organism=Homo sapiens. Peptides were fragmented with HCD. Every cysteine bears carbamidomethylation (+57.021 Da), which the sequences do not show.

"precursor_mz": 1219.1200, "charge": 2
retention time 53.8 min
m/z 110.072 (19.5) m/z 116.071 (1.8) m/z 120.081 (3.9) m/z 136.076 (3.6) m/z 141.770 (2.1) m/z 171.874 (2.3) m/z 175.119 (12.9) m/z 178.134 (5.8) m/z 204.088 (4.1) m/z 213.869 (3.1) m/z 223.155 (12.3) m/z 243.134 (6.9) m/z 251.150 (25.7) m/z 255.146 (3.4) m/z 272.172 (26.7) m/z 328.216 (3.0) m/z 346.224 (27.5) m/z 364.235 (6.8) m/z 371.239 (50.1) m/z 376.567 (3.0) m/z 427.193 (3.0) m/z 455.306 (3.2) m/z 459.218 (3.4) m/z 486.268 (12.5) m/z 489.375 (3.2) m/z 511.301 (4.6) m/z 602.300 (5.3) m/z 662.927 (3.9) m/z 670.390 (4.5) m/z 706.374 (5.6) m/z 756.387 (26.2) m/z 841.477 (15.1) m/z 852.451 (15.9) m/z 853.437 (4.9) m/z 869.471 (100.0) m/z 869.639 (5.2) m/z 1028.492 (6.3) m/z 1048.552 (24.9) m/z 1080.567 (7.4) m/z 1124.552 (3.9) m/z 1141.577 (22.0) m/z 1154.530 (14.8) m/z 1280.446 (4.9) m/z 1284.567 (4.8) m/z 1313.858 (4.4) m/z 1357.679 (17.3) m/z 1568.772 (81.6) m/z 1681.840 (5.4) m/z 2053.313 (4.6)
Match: HLLFNMLPGGPPDYNTALDVPR
Match probability: 99%
Modified residues: none; Elemental formula: C111H169N29O31S; Calculated monoisotopic mass: 2436.2260 Da
Peaks accounted for: y_1 (175.119), y_2 (272.172), y_3 (371.239), y_4 (486.268), y_6 (670.390), y_9 (1048.552), y_12 (1357.679), y_15 (1568.772), y_16 (1681.840), b_2 (251.150), b_3 (364.235), b_4 (511.301), b_6 (756.387), b_7 (869.471), b_10 (1080.567), y_2-NH3 (255.146), y_19-H2O++ (1028.492), y_21-H2O++ (1141.577), b_3-H2O (346.224), b_7-NH3 (852.451), a_2 (223.155), a_7 (841.477), imm H (110.072), imm F (120.081), imm Y (136.076)